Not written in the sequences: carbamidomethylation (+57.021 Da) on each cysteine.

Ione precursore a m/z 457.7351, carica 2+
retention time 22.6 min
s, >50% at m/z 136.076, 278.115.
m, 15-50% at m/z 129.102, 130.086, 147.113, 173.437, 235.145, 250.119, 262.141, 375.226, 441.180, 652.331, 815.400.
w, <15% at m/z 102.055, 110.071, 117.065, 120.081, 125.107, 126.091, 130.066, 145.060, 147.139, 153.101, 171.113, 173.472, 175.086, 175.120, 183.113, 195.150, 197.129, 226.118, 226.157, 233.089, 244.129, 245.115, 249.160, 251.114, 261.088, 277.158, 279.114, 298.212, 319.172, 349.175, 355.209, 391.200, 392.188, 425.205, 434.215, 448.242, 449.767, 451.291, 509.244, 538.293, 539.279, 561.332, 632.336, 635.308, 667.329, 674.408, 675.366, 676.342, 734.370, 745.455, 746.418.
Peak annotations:
y1 147.113
y2 262.141
y3 375.226
y4 538.293
y5 652.331
y6 815.400
y1-H2O 129.102
y1-NH3 130.086
y2-H2O 244.129
y2-NH3 245.115
b5-H2O 635.308
a2 235.145
YI-CO internal 249.160
YN-CO internal 250.119
YI internal 277.158
YN internal 278.115
NYI internal 391.200
YNY internal 441.180
immonium Y 136.076
Assignment: VYNYIDK, probability 95%
Mods: none
Mass error: +1.2 ppm
Matched intensity: 65%
Backbone bonds with an ion: 6 of 6
Neutral mass: 913.456 Da

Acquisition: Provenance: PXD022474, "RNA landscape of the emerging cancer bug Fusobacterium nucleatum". The sample under study is from Fusobacterium nucleatum subsp. nucleatum ATCC 23726. Sample conditions: strain: ATCC 23726. Protein digestion was performed with trypsin. Run on Orbitrap Fusion, fragmented with HCD.